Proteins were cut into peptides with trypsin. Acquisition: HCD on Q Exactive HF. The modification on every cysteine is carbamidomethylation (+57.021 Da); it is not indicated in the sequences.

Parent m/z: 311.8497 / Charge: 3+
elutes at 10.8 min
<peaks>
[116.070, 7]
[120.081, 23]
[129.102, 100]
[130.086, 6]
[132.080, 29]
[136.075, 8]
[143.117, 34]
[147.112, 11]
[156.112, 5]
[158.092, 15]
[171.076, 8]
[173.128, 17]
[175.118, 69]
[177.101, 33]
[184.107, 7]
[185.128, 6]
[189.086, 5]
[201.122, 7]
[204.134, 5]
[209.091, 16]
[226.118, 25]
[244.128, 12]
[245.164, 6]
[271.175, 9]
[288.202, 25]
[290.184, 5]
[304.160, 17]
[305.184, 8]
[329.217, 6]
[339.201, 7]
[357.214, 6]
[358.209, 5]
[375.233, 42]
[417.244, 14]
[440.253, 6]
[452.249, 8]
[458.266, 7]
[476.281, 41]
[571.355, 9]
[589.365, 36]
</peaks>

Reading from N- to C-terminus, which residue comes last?
R (arginine).

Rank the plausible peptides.
TDKLTSLR (0.99)

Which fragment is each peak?
158.092 [y1-NH3], 175.118 [y1], 189.086 [a2], 271.175 [y2-NH3], 288.202 [y2], 357.214 [internal-DKL], 358.209 [y3-NH3], 375.233 [y3], 440.253 [b4-H2O], 476.281 [y4], 571.355 [y5-H2O], 589.365 [y5]

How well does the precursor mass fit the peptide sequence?
Computed m/z 311.8503, giving -2.0 ppm error.

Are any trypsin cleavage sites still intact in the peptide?
1 altogether: after K3.

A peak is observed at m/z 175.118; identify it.
The identity of the m/z 175.118 peak is y1: the last residue (R), charge 1+.

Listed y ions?
y1, y2, y3, y4 and y5.